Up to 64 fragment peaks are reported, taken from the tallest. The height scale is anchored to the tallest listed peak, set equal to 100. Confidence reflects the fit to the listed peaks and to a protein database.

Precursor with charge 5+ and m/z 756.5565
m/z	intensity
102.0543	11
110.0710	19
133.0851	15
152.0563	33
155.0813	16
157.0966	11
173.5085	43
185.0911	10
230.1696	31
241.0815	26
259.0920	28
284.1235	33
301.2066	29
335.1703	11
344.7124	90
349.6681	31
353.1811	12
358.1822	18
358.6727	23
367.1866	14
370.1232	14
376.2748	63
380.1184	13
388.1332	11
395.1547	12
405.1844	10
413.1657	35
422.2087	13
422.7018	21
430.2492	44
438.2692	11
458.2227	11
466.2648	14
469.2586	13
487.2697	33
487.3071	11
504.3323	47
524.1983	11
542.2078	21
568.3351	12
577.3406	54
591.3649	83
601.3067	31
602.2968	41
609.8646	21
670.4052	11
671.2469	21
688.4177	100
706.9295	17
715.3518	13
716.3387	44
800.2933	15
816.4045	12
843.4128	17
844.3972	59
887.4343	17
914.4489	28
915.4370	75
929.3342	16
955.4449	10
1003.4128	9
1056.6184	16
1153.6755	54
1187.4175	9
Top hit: (+229.16)-AEGN(+0.98)NQAPGEEEEEEEEATNTHPPASLPSQK(+229.16) (0.75); or (+229.16)-AEGNN(+0.98)QAPGEEEEEEEEATNTHPPASLPSQK(+229.16) (0.15)
Positional isomers that this scan does not fully resolve.
Source protein: Chromogranin-A (CHGA, P10645); Position in protein: 163-193; Species: Homo sapiens; Observed mass: 3777.746 Da
Peak labels for the first candidate:
y1: 376.27
y2: 504.33
y3: 591.36
y4: 688.42
y4^2: 344.71
y8: 1056.62
y9: 1153.68
y9^2: 577.34
y24^3: 955.44
b1: 301.21
b2: 430.25
b3: 487.27
b4: 602.30
b5: 716.34
b6: 844.40
b7: 915.44
y2-NH3: 487.31
y4-H2O: 670.41
y9-H2O^2: 568.34
b3-H2O: 469.26
a6: 816.40
a7: 887.43
int. PG: 155.08
int. PS-CO: 157.10
int. PS: 185.09
int. EE-H2O: 241.08
int. EE: 259.09
int. PGE: 284.12
int. PPAS: 353.18
int. EEE-H2O: 370.12
int. EEE: 388.13
int. PGEE: 413.17
int. PPASL: 466.26
int. PGEEE: 542.21
int. PGEEEE: 671.25
E immonium: 102.05
H immonium: 110.07
intact tag: 230.17

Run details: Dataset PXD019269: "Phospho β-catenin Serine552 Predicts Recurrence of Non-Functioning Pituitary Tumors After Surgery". Taxon: Homo sapiens. Recorded for this sample: material: pituitary tumour tissue; clinical group: non-functioning pituitary tumour; extract: TiO2 phosphopeptide enrichment; tmt channels: non-invasive/non-recurrent (126), invasive (127, 129), recurrent (130); fraction: bRPLC fraction 4. Proteins were proteolysed with trypsin. Spectra were recorded on LTQ Orbitrap using HCD fragmentation.